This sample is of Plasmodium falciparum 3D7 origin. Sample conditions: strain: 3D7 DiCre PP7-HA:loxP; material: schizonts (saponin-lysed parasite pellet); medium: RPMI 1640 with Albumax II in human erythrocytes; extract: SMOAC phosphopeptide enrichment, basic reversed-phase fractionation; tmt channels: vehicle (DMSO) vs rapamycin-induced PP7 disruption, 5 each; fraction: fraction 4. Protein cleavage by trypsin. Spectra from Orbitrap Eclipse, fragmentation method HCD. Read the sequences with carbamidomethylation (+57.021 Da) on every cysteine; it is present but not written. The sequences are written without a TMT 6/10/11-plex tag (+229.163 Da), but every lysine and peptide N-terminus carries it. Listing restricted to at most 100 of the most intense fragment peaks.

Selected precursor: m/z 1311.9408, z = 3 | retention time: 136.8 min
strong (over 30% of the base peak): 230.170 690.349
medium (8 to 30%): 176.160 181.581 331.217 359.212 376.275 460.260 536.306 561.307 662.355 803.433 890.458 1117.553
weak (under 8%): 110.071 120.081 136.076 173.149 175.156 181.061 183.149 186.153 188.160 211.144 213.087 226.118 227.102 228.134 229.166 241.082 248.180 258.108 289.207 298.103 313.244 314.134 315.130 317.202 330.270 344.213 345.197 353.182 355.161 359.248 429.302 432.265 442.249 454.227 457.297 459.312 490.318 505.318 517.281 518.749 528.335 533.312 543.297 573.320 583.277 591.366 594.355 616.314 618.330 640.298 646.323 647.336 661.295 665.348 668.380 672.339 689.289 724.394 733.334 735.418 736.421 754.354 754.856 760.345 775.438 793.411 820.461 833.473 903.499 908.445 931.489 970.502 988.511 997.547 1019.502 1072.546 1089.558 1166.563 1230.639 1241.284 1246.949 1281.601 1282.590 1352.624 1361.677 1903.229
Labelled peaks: 376.28 -> y1 +K, 536.31 -> y2 +C, 665.35 -> y3 +E, 793.41 -> y4 +Q, 890.46 -> y5 +P, 1019.50 -> y6 +E, 1166.56 -> y7 +F, 1281.60 -> y8 +D, 1352.62 -> y9 +A, 359.21 -> b1 +E, 460.26 -> b2 +T, 561.31 -> b3 +T, 690.35 -> b4 +E, 803.43 -> b5 +I, 931.49 -> b6 +Q, 988.51 -> b7 +G, 1117.55 -> b8 +E, 1230.64 -> b9 +I, 1361.68 -> b10 +M, 359.25 -> y1-17, 647.34 -> y3-18, 442.25 -> b2-18, 543.30 -> b3-18, 672.34 -> b4-18, 970.50 -> b7-18, 1282.59 -> b18-18^2, 331.22 -> a1, 432.27 -> a2, 533.31 -> a3, 662.36 -> a4, 775.44 -> a5, 903.50 -> a6, 1089.56 -> a8, 226.12 -> internal PQ, 227.10 -> internal EP, 258.11 -> internal QE, 315.13 -> internal QGE, 355.16 -> internal EPQ, 459.31 -> internal TK, 120.08 -> F immonium, 230.17 -> cleaved tag
Peptide call: ETTEIQGEIMGETKS(ph)S(ph)IEADFEPQECK 50% or ETTEIQGEIMGET(ph)KSS(ph)IEADFEPQECK 30% or ETTEIQGEIMGET(ph)KS(ph)SIEADFEPQECK 20%
From protein: Coronin (PF3D7_1251200, Q8I4S2)
Residues: 439-465
Species: Plasmodium falciparum